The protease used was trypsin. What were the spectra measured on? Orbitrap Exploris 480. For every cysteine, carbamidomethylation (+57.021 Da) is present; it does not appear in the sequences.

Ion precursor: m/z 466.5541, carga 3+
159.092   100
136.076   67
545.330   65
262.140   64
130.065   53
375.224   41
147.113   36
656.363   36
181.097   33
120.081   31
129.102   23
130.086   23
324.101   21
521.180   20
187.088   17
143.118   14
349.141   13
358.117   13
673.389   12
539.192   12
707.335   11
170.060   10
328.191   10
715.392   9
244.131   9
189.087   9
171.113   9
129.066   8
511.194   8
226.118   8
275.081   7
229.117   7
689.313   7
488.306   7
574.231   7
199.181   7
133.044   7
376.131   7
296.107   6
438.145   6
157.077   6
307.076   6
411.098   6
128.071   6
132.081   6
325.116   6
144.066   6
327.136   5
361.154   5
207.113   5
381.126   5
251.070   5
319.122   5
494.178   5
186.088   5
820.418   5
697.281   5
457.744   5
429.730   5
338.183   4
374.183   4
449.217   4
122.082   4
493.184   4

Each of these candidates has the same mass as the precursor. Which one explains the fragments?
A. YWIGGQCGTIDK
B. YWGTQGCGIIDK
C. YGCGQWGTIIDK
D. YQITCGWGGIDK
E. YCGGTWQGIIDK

Option E.

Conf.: firm
Matched peaks: 147.113 is y1, 262.140 is y2, 375.224 is y3, 488.306 is y4, 545.330 is y5, 673.389 is y6, 324.101 is b2, 381.126 is b3, 438.145 is b4, 539.192 is b5, 129.102 is y1-H2O, 130.086 is y1-NH3, 244.131 is y2-H2O, 656.363 is y6-NH3, 328.191 is y6-H2O²⁺, 521.180 is b5-H2O, 296.107 is a2, 511.194 is a5, 143.118 is internal-GI-CO, 171.113 is internal-GI, 186.088 is internal-QG, 229.117 is internal-ID, 275.081 is internal-CGG, 376.131 is internal-CGGT, 133.044 is imm. C(cam), 136.076 is imm. Y, 159.092 is imm. W